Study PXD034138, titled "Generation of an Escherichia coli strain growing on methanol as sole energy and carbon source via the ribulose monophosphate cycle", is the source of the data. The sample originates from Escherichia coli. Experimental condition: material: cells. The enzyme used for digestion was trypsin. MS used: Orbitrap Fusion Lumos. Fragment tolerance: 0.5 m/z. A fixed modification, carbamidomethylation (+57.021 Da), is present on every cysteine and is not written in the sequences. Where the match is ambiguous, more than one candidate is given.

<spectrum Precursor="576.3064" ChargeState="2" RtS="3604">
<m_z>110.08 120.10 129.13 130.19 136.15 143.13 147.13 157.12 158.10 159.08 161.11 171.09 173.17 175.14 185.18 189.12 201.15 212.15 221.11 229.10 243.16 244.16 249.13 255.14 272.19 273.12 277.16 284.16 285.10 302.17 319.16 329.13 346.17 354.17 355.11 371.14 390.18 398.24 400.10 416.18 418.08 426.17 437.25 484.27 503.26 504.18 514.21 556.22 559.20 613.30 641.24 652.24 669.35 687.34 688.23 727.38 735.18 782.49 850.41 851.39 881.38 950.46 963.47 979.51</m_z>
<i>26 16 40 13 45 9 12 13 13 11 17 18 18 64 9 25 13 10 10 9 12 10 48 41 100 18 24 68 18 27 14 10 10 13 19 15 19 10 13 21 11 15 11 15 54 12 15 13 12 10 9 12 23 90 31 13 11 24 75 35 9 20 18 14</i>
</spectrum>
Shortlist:
1) TSLYLASGSPR | 99%
Formula: C50H82N14O17 | Monoisotopic mass: 1150.5982 Da | Error: +0.0 ppm | Matched intensity: 55% | Cleavages seen: 7 of 10 | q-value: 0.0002 | Order not shown by the fragments: T1-S2, L5-A6, G8-S9
Marked peaks: 175.14 [y1 +R]; 272.19 [y2 +P]; 416.18 [y4 +GS]; 503.26 [y5 +S]; 687.34 [y7 +LA]; 850.41 [y8 +Y]; 963.47 [y9 +L]; 189.12 [b2 +TS]; 302.17 [b3 +L]; 157.12 [y1-H2O]; 255.14 [y2-NH3]; 398.24 [y4-H2O]; 669.35 [y7-H2O]; 171.09 [b2-H2O]; 284.16 [b3-H2O]; 161.11 [a2]; 437.25 [a4]; 136.15 [Y immonium]; 504.18 [y5 isotope]; 688.23 [y7 isotope]; 851.39 [y8 isotope]